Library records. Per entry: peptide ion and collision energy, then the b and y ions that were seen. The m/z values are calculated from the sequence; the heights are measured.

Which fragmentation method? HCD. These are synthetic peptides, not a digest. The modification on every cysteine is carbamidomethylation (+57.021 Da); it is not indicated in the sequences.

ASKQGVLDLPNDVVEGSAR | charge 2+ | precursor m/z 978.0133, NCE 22
175.1190 5 y1
287.1714 7 b3
390.2096 11 y4
415.2299 16 b4
519.2521 8 y5
571.3198 24 b6
618.3206 9 y6
684.4039 25 b7
717.3890 18 y7
799.4308 49 b8
834.9312 15 y16(2+)
898.9787 35 y17(2+)
912.5149 60 b9
942.4947 5 y18(2+)
946.4589 6 y9
1043.5116 100 y10
1123.6106 3 b11
1156.5957 61 y11
1238.6376 14 b12
1271.6227 46 y12
1337.7059 5 b13
1384.7067 59 y13
1436.7744 7 b14
1483.7751 7 y14
1540.7965 30 y15
1565.8170 10 b15
1668.8551 10 y16

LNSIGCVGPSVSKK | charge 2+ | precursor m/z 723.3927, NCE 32
147.1128 8 y1
228.1343 38 b2
275.2078 6 y2
315.1663 47 b3
362.2398 18 y3
461.3082 4 y4
481.2604 3 y9(2+)
485.2718 1 b5
509.7711 11 y10(2+)
548.3402 1 y5
566.3132 7 y11(2+)
609.8292 17 y12(2+)
645.3930 18 y6
666.8506 12 y13(2+)
702.4145 57 y7
801.4828 21 y8
961.5135 19 y9
1018.5350 100 y10
1131.6190 16 y11
1218.6511 23 y12
1332.6940 3 y13

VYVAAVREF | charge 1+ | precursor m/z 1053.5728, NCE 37
263.1390 100 b2
362.2074 54 b3
433.2445 32 b4
451.2299 12 y3
504.2816 30 b5
550.2984 6 y4
603.3501 7 b6
621.3355 6 y5
692.3726 4 y6
759.4512 15 b7
791.4410 3 y7
888.4938 5 b8

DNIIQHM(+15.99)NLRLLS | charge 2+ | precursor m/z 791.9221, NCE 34
106.0499 6 y1
110.0706 19 immonium H
219.1339 4 y2
230.0771 100 b2
343.1612 62 b3
456.2453 15 b4
488.3191 10 y4
500.2738 9 y8(2+)
601.4032 4 y5
620.8452 5 y10(2+)
626.3168 12 b10(2+)
682.8588 5 b11(2+)
715.4461 13 y6
721.3628 5 b6
734.4086 7 y12(2+)
739.4008 4 b12(2+)
862.4815 11 y7
999.5404 17 y8
1127.5990 12 y9
1240.6831 5 y10

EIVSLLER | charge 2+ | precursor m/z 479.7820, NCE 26
175.1190 6 y1
243.1339 24 b2
265.6685 1 y4(2+)
304.1616 12 y2
309.1845 4 y5(2+)
342.2024 3 b3
358.7187 15 y6(2+)
417.2456 37 y3
530.3297 27 y4
617.3617 100 y5
716.4301 73 y6

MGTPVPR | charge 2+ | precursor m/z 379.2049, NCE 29
175.1190 9 y1
189.0692 25 b2
234.6501 27 y4(2+)
272.1717 32 y2
285.1739 3 y5(2+)
290.1169 10 b3
371.2401 14 y3
468.2929 100 y4
569.3406 9 y5
626.3621 44 y6